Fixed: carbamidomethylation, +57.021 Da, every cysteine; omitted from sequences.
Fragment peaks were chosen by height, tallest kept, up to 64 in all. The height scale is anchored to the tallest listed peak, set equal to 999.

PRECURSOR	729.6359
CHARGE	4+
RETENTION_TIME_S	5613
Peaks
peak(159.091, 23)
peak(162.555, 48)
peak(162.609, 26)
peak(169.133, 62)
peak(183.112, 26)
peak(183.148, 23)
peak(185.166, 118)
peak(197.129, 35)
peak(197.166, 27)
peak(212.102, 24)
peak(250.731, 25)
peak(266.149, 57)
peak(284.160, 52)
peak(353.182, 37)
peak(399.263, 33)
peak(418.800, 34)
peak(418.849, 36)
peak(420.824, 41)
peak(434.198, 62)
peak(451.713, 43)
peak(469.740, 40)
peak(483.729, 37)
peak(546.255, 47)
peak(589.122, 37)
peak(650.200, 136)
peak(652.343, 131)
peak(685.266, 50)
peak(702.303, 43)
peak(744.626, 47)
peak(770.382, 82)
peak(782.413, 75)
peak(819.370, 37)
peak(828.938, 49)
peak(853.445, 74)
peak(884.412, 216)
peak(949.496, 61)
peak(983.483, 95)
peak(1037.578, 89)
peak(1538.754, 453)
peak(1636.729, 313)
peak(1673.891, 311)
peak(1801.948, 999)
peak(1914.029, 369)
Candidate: QSDKDQVTVIGAGVTLHEALAAHDQLAK
Confidence: fairly high
Modifications: none
Monoisotopic mass: 2914.5148 Da
Precursor error: -0.1 ppm
Intensity explained: 46%
Bonds covered: 8 of 27
From protein: Transketolase (LOC113094719, A0A6P6P4Q0)
Precursor neutral mass: 2914.514 Da
Residues whose order the peaks leave open: Q1-Q6, V7-T8, V9-I10, G11-A12, G13-L16, H17-E18, A19-L20, A22-K28
Peak labels: 451.713 b8²⁺ | 652.343 y12²⁺ | 702.303 b6 | 782.413 y7 | 828.938 y16-NH3²⁺ | 853.445 y8 | 884.412 b8-H2O | 983.483 b9-H2O | 1037.578 y10 | 1673.891 y16 | 1801.948 y18

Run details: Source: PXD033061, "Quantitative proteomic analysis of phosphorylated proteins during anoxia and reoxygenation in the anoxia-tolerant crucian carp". Species of origin: Carassius carassius. Experimental condition: material: brain; extract: phosphopeptides (TiO2 enrichment). Digestion protease: trypsin. What were the spectra measured on? Q Exactive.